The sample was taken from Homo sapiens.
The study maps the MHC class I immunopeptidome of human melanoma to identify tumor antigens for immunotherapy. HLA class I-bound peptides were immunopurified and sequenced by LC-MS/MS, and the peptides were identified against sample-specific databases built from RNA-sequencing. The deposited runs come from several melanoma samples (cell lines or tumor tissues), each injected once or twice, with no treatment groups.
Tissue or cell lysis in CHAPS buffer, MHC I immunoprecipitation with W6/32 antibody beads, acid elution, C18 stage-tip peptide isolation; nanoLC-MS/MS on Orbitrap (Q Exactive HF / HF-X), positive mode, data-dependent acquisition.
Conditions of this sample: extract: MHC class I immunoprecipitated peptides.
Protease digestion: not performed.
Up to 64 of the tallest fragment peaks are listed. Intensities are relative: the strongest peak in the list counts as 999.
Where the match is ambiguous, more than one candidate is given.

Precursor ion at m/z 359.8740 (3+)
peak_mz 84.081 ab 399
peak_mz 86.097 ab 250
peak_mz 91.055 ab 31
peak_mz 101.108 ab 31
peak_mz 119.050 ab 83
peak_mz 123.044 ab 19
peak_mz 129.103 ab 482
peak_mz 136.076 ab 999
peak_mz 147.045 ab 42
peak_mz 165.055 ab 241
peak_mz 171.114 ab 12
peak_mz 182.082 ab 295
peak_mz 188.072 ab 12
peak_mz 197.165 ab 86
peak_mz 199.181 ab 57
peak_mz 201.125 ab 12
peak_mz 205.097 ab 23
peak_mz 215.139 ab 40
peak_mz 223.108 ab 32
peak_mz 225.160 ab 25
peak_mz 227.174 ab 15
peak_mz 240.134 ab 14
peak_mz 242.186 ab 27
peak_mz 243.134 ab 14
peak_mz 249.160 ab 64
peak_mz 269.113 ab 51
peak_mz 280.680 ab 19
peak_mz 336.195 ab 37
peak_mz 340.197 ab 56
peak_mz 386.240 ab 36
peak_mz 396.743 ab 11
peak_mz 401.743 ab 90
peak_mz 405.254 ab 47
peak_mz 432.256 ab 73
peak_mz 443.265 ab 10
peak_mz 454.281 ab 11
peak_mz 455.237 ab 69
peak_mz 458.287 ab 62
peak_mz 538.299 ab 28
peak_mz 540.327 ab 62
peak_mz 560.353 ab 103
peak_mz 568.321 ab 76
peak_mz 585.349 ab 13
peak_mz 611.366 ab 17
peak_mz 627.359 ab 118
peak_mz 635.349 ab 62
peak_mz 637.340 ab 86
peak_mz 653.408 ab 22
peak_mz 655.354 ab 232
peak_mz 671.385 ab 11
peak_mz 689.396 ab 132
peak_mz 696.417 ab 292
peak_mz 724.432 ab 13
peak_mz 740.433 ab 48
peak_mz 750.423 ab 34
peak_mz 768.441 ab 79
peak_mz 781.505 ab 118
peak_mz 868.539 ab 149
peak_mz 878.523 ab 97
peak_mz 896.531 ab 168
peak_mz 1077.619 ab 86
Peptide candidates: {"KISGGPRISY": "99%"}
Modifications: none; Chemical formula: C48H80N14O14; Monoisotopic mass: 1076.5978 Da; Mass error: +2.2 ppm; Bond coverage: 7 of 9; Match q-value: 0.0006; Taxon: Homo sapiens; Measured neutral mass: 1076.600 Da; Residues whose order the peaks leave open: K1-I2, S3-G4
Ion assignments:
84.081  immonium K-NH3
86.097  immonium L/I
101.108  a1
136.076  immonium Y
182.082  y1
201.125  int. IS
225.160  b2-NH3
242.186  b2
269.113  y2
340.197  b7-NH3(2+)
386.240  b4
396.743  b8-NH3(2+)
405.254  b8(2+)
443.265  b5
454.281  int. PRIS
538.299  y4
635.349  y5
696.417  b7
868.539  a9
878.523  b9-H2O
896.531  b9